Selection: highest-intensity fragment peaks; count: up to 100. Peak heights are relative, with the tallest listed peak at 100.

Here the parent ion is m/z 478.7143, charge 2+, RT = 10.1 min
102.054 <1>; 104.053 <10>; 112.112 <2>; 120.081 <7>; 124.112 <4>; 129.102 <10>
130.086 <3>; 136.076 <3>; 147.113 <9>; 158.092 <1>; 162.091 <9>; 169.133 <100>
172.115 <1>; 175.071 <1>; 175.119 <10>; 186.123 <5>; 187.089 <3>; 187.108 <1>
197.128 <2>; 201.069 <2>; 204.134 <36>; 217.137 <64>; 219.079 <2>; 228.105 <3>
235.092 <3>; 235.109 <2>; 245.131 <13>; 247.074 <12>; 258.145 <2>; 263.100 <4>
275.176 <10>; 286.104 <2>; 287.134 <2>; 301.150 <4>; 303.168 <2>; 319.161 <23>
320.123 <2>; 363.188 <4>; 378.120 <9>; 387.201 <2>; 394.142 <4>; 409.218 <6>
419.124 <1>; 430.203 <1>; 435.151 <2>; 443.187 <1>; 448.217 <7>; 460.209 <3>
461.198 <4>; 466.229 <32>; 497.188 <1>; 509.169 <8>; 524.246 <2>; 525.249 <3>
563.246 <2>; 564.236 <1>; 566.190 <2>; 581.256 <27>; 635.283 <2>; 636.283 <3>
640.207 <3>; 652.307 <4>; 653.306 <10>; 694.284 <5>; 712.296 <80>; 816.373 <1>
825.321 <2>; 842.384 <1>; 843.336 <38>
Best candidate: LMMDFDGK (99%)
Theoretical neutral mass: 955.4143 Da
Precursor error: -0.3 ppm
Precursor neutral mass: 955.414 Da
Peak annotations:
- M immonium, 104.053
- F immonium, 120.081
- y_1-H2O, 129.102
- y_1-NH3, 130.086
- y_1, 147.113
- y_2-H2O, 186.123
- y_2-NH3, 187.108
- y_2, 204.134
- a_2, 217.137
- int. MD-CO, 219.079
- int. DF-CO, 235.109
- b_2, 245.131
- int. MD, 247.074
- int. DF, 263.100
- y_3-H2O, 301.150
- y_3, 319.161
- int. FDG, 320.123
- int. MDF, 394.142
- int. DFDG, 435.151
- y_4-H2O, 448.217
- y_4, 466.229
- int. MDFD, 509.169
- y_5-H2O, 563.246
- y_5, 581.256
- y_6-H2O, 694.284
- y_6, 712.296
- y_7-H2O, 825.321
- y_7, 843.336

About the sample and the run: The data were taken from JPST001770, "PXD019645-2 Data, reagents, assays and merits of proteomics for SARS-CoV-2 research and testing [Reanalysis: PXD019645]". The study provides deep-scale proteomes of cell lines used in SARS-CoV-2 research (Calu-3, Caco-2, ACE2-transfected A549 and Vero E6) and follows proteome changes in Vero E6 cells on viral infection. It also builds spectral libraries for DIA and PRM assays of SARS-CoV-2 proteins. The protease used was trypsin. The data come from Orbitrap Fusion Lumos.